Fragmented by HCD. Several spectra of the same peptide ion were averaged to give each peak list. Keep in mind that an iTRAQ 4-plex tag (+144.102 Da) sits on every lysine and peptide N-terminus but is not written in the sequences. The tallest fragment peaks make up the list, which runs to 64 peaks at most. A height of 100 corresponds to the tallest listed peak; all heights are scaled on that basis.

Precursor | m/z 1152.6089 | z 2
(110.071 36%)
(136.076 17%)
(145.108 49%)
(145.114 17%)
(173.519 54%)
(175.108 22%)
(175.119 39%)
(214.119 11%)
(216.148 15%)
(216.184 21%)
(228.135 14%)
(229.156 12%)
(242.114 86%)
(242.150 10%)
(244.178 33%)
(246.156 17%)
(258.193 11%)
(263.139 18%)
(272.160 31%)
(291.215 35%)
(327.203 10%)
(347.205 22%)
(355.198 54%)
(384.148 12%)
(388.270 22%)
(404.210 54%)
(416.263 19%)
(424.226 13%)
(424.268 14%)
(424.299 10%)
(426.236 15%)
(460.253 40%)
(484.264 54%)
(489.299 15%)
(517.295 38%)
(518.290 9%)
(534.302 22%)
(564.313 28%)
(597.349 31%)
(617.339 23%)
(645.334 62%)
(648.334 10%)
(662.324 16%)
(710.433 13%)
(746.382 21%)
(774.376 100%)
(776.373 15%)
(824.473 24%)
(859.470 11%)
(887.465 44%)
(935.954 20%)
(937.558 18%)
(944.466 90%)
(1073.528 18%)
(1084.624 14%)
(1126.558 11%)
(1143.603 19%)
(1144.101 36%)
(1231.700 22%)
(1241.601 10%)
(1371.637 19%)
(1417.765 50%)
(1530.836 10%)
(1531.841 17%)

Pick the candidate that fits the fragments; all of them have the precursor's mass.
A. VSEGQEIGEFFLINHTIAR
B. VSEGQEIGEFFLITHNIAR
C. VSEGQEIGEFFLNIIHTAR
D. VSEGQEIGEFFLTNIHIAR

Candidate C. b and y ions matched: 16 for A, 15 for B, 18 for C and 15 for D.

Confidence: 99%
Fragment assignments:
y1+ 175.12
y2+ 246.16
y3+ 347.21
y4+ 484.26
y5+ 597.35
y6+ 710.43
y7+ 824.47
y8+ 937.56
y9+ 1084.62
y10+ 1231.70
y12+ 1417.77
y13+ 1530.84
b1+ 244.18
b3+ 460.25
b5+ 645.33
b6+ 774.38
b7+ 887.47
b9+ 1073.53
y9-NH3++ 534.30
a1+ 216.18
a5+ 617.34
a6+ 746.38
a7+ 859.47
precursor-H2O++ 1143.60
precursor-NH3++ 1144.10
LN internal 228.14
immonium H 110.07
whole tag 145.11
y13+ 13C 1531.84